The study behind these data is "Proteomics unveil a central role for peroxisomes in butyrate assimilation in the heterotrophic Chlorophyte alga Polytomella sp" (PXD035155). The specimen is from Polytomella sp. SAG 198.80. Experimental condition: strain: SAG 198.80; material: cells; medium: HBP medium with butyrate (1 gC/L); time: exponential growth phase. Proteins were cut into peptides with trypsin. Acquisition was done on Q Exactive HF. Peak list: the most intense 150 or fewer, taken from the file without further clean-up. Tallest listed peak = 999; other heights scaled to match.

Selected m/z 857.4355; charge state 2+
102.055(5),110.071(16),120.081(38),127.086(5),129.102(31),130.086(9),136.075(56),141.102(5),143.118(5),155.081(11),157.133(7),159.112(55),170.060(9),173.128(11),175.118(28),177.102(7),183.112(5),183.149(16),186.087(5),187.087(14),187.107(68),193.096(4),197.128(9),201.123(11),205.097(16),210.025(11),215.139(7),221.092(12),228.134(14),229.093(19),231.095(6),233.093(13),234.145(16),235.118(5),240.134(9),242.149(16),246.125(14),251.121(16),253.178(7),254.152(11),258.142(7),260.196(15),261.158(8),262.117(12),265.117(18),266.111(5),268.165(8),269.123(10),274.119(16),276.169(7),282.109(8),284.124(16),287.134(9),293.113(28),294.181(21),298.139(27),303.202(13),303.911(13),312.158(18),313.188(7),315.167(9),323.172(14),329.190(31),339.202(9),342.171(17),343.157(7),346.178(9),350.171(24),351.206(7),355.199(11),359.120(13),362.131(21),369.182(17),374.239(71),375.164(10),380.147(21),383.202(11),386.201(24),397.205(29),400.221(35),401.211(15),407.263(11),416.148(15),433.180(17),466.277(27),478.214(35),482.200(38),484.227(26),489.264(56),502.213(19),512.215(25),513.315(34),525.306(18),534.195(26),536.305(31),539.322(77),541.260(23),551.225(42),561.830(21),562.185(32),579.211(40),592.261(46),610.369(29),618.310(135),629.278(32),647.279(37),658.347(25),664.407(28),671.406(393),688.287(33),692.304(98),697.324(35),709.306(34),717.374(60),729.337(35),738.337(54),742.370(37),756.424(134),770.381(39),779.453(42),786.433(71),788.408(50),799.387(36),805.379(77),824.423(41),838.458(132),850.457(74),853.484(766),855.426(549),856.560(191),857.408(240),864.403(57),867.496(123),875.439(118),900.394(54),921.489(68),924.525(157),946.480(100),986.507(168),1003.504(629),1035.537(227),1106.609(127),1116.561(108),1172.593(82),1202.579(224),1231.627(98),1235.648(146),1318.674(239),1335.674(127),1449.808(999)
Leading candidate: SVYESLNAADKEIFK
Conf.: 90%
Modified residues: none | Chemical formula: C77H120N18O26 | Matched intensity: 10% | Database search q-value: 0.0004 | Residues whose order the peaks leave open: S1-V2, S5-L6, A9-D10, F14-K15
Interpreted peaks:
mz,ion
294.181,y2
407.263,y3
536.305,y4
664.407,y5
850.457,y7
921.489,y8
1035.537,y9
1235.648,y11
187.107,b2
350.171,b3
864.403,b8
129.102,y1-H2O
130.086,y1-NH3
276.169,y2-H2O
159.112,a2
102.055,immonium E
120.081,immonium F
136.075,immonium Y